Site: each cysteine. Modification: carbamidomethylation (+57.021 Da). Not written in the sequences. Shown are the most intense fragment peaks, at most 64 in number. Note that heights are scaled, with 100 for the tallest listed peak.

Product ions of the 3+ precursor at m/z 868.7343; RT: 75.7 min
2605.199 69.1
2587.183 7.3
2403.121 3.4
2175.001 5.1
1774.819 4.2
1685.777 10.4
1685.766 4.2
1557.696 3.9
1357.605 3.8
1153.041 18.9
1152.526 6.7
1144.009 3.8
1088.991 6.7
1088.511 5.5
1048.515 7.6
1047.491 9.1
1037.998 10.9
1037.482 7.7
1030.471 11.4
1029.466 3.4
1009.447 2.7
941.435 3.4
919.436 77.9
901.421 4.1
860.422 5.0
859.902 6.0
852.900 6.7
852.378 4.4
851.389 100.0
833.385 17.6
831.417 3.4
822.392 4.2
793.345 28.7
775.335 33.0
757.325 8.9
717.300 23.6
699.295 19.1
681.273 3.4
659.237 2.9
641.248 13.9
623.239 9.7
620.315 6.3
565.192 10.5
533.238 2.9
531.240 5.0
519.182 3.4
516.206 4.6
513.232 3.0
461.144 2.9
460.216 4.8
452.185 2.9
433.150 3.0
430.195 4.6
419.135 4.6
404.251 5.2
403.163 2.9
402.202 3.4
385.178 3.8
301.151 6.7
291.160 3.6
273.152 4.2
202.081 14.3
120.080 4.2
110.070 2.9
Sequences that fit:
1. SNVETGEIAGTFESIQPSDTDLGSK and a sodium ion in place of a proton (+21.982 Da), position not fixed by the fragments (confidence 90%)
Annotated peaks: {"291.160": "y(3)", "404.251": "y(4)", "620.315": "y(6)", "822.392": "y(8)", "919.436": "y(9)", "460.216": "y(9)++", "1047.491": "y(10)", "852.378": "y(16)++", "1774.819": "y(17)", "1037.482": "y(20)++", "2175.001": "y(21)", "1152.526": "y(22)++", "2403.121": "y(23)", "202.081": "b(2)", "301.151": "b(3)", "430.195": "b(4)", "531.240": "b(5)", "717.300": "b(7)", "901.421": "b(9)", "1357.605": "b(13)", "1557.696": "b(15)", "1685.766": "b(16)", "1029.466": "y(10)-H2O", "1030.471": "y(10)-NH3", "1144.009": "y(22)-NH3++", "513.232": "b(5)-H2O", "699.295": "b(7)-H2O", "941.435": "b(10)-NH3", "273.152": "a(3)", "120.080": "Imm-F"}

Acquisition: Sample details: organism: Physcomitrella patens. The protease here was trypsin. Run on TripleTOF 5600.